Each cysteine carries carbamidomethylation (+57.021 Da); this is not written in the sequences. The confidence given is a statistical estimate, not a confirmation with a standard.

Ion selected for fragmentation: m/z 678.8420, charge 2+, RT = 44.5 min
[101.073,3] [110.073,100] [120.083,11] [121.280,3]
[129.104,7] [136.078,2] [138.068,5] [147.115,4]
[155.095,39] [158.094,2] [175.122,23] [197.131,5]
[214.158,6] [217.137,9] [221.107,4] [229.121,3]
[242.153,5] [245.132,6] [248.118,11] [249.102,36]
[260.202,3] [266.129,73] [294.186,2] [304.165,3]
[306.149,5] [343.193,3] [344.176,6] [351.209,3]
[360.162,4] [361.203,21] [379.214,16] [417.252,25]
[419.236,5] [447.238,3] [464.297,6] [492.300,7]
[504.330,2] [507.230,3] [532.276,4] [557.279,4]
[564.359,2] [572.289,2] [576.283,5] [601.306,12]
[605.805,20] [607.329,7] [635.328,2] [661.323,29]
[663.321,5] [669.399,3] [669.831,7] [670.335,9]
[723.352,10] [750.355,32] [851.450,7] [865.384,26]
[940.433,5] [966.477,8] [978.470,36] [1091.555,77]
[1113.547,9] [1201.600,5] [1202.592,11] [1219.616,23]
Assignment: HQLLDSMDLER (0.99)
Modifications: none
Formula: C56H93N17O20S
Calculated monoisotopic mass: 1355.6503 Da
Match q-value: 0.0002
Source protein: Elongation factor 4 (lepA, A0A1D2JX39)
Species: Brochothrix thermosphacta
Measured neutral mass: 1355.669 Da
Order not fixed by the main ion series: none
Marked peaks: [(110.073, "H immonium"), (1091.555, "y9"), (266.129, "b2"), (249.102, "b2-NH3"), (978.470, "y8"), (750.355, "y6"), (865.384, "y7"), (417.252, "y3"), (1219.616, "y10"), (175.122, "y1"), (361.203, "b3-H2O"), (379.214, "b3"), (601.306, "y10-H2O^2"), (1202.592, "y10-NH3"), (248.118, "b2-H2O"), (670.335, "parent-NH3^2"), (492.300, "b4"), (669.831, "parent-H2O^2"), (607.329, "b5"), (214.158, "int. QL-CO"), (940.433, "b8"), (1201.600, "y10-H2O"), (242.153, "int. QL"), (663.321, "y5"), (532.276, "y4"), (360.162, "int. MDL"), (101.073, "Q immonium"), (229.121, "int. LD"), (304.165, "y2"), (158.094, "y1-NH3")]
Probable co-eluting peptide: FPFDKFESANR [z=2] - b2 245.132, y4 447.238, b4 507.230, y5 576.283, b5 635.328, y6 723.352, y7 851.450, y8 966.477, y9 1113.547

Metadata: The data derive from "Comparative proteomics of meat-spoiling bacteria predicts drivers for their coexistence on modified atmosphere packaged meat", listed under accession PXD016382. Experimental condition: material: bacterial cells; medium: meat simulation medium; time: exponential growth phase. Proteins were subjected to digestion with trypsin. The measurements used Q Exactive HF-X as the mass spectrometer and HCD for fragmentation.